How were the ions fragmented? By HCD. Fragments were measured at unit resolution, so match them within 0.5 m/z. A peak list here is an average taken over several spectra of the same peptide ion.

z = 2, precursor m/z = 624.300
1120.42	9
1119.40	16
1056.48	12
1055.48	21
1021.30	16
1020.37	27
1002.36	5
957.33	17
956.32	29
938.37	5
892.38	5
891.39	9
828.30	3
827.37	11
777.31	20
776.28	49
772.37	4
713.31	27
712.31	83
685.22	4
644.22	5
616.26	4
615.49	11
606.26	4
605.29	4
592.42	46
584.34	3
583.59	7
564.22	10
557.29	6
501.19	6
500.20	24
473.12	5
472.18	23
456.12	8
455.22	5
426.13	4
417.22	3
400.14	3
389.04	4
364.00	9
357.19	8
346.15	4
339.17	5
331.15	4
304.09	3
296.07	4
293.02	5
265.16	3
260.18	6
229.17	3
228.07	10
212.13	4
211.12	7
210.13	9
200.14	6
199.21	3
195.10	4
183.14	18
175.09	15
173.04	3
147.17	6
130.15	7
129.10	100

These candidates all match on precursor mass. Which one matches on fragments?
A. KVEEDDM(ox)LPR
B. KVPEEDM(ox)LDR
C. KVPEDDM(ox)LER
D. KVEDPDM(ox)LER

Answer: D (KVEDPDM(ox)LER). Matched b and y ions stand at 6 for A, 5 for B, 8 for C and 12 for D.

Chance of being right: 99%
Annotated peaks: 175.09 y_1, 200.14 a_2, 210.13 b_2-H2O, 228.07 b_2, 304.09 y_2, 339.17 b_3-H2O, 357.19 b_3, 400.14 y_3-NH3, 417.22 y_3, 455.22 b_4-NH3, 472.18 b_4, 473.12 b_4 13C, 564.22 y_4, 615.49 p-H2O 2+, 776.28 y_6, 777.31 y_6 13C, 891.39 y_7, 892.38 y_7 13C, 1002.36 y_8-H2O, 1020.37 y_8, 1021.30 y_8 13C, 1055.48 b_9-H2O, 1056.48 b_9-H2O 13C, 1119.40 y_9, 1120.42 y_9 13C